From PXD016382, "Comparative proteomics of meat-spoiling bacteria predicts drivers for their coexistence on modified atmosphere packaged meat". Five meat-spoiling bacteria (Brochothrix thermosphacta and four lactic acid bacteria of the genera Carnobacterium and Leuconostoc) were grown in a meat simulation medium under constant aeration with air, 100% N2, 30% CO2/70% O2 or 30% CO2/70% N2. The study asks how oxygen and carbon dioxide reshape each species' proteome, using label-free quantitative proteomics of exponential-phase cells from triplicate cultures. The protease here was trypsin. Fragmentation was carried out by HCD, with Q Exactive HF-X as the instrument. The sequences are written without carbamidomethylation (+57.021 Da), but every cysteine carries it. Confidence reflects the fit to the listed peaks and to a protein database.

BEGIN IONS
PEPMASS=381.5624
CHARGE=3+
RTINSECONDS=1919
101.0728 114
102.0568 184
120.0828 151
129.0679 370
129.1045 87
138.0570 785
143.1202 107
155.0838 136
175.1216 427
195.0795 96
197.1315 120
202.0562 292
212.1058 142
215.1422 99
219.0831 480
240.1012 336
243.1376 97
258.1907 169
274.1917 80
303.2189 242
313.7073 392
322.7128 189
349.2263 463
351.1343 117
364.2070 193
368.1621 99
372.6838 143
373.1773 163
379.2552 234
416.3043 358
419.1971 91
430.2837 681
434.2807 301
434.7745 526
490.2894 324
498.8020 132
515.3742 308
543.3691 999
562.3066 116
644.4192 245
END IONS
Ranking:
- EQQLEVIKR, probability 0.99
Modifications: none | Molecular formula: C49H87N15O16 | Calculated mass: 1141.6455 Da | Share of listed intensity explained: 40% | Bond coverage: 6 of 8 | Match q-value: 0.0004 | Order not shown by the fragments: E1-Q3
Peak annotations: 434.7745 (y7-NH3²⁺); 175.1216 (y1); 313.7073 (y5-H2O²⁺); 416.3043 (y3); 240.1012 (b2-H2O); 515.3742 (y4); 434.2807 (y7-H2O²⁺); 644.4192 (y5); 303.2189 (y2); 379.2552 (y6²⁺); 322.7128 (y5²⁺); 102.0568 (a1); 258.1907 (y4²⁺); 498.8020 (y8-NH3²⁺); 101.0728 (imm. Q); 368.1621 (b3-H2O)